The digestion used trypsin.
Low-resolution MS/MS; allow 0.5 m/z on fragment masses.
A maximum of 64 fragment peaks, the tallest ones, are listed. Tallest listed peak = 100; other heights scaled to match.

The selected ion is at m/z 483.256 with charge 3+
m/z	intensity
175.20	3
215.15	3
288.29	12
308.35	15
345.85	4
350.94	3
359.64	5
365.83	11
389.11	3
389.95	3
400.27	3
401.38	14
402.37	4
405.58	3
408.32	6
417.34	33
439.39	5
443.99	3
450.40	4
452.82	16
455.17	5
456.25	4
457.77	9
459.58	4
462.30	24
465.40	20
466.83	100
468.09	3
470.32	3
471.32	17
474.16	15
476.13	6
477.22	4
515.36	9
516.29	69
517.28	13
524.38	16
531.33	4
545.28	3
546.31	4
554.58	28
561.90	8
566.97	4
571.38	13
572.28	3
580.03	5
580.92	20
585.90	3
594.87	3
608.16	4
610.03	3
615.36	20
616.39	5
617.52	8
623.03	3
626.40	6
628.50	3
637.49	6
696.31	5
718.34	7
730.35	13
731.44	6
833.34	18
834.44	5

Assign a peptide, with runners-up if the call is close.
RLGEDFDVDILR (almost certain)

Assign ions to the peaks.
175.20 → y1 +R
288.29 → y2 +L
401.38 → y3 +I
516.29 → y4 +D
615.36 → y5 +V
308.35 → y5++
730.35 → y6 +D
365.83 → y6++
571.38 → b5
718.34 → b6 +F
359.64 → b6++
833.34 → b7 +D
417.34 → b7++
466.83 → b8++ +V
524.38 → b9++ +D
457.77 → b8-H2O++
515.36 → b9-H2O++
580.92 → b10++ or y10-H2O++
402.37 → y3 M+1
517.28 → y4 M+1
572.28 → b5 M+1
616.39 → y5 M+1
731.44 → y6 M+1
834.44 → b7 M+1

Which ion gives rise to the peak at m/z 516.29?
m/z 516.29, ion y4, the last 4 residues (DILR), charge 1+.